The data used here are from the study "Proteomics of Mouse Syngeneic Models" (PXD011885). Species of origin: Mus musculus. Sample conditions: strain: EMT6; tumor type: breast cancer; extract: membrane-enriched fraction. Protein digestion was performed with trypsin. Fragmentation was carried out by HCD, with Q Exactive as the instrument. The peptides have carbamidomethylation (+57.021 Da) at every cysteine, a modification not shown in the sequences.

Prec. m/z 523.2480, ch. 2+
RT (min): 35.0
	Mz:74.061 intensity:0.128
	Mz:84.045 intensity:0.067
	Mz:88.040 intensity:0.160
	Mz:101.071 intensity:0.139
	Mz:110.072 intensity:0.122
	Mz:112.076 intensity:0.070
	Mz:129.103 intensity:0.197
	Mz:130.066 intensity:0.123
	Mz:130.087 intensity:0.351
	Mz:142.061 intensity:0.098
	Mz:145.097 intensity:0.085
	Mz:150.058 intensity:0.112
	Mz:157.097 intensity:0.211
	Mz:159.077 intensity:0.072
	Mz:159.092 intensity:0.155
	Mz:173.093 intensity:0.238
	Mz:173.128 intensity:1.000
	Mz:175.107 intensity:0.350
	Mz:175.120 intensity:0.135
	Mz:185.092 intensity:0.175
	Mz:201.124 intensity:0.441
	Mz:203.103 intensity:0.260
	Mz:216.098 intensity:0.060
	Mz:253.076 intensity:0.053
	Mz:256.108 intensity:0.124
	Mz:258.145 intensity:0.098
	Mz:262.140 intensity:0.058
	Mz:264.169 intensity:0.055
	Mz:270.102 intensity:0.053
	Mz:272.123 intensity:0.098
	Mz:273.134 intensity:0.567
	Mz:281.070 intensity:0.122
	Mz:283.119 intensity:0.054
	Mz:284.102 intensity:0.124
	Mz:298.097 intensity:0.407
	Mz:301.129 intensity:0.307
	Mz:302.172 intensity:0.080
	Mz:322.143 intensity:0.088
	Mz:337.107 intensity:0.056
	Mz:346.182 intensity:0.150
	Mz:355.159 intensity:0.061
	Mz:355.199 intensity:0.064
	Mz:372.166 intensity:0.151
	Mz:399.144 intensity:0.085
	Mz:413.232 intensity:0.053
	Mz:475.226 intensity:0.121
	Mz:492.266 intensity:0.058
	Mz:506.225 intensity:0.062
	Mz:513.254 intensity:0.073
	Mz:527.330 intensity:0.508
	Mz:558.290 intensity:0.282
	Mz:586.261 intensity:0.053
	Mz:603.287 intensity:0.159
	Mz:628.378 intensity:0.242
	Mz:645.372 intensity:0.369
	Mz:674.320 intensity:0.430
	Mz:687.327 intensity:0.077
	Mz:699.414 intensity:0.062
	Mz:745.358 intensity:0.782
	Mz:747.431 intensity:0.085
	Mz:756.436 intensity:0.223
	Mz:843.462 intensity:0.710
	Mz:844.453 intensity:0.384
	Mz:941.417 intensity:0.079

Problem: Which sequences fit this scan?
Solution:
* NWAAQEGNR (0.99)

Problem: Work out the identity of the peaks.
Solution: 745.358 is y7, 273.134 is a2, 674.320 is y6, 301.129 is b2, 603.287 is y5, 159.092 is immonium W, 372.166 is b3, 346.182 is y3, 101.071 is immonium Q, 175.120 is y1, 284.102 is b2-NH3, 475.226 is y4, 84.045 is immonium E-H2O, 283.119 is b2-H2O, 586.261 is y5-NH3
Looks chimeric with: TTSGATPAAIR, 2+, precursor 523.29. Ions: 203.103 is b2, 527.330 is y5, 628.378 is y6, 687.327 is b8, 699.414 is y7, 756.436 is y8, 843.462 is y9